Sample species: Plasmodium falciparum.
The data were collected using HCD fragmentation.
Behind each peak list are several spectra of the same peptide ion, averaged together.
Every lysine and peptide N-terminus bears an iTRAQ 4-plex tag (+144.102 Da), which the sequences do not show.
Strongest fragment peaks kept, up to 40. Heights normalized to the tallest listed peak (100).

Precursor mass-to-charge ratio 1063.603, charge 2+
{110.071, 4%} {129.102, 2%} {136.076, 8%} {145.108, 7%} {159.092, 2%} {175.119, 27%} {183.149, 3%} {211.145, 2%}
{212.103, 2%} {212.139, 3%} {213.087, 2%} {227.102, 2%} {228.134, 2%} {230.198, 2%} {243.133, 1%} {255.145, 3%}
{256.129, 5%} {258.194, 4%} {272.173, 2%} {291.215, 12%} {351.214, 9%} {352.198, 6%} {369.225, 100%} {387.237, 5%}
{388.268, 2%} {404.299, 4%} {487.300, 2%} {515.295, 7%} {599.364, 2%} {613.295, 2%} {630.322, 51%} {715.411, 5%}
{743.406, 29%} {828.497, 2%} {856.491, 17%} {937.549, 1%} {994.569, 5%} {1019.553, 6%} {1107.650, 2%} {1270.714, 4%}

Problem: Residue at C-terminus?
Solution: Arginine (R)

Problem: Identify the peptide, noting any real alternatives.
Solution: LEQDLIYLGGLGIIDPPR (confident)

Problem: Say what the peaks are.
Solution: 136.08: imm. Y, 145.11: whole tag, 175.12: y1, 213.09: int DP, 228.13: int LGG, 230.20: a1, 255.15: y2-NH3, 258.19: b1, 272.17: y2, 351.21: y3-H2O, 352.20: y3-NH3, 369.23: y3, 387.24: b2, 487.30: a3, 515.30: b3, 613.30: b4-NH3, 630.32: b4, 715.41: a5, 743.41: b5, 828.50: a6, 856.49: b6, 937.55: y9, 994.57: y10, 1019.55: b7, 1107.65: y11, 1270.71: y12

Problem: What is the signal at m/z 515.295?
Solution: The m/z 515.295 peak is b3, meaning the first 3 residues (LEQ), charge 1+.

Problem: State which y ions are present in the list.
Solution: y1, y2, y3, y9, y10, y11 and y12.

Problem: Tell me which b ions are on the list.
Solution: b1, b2, b3, b4, b5, b6 and b7.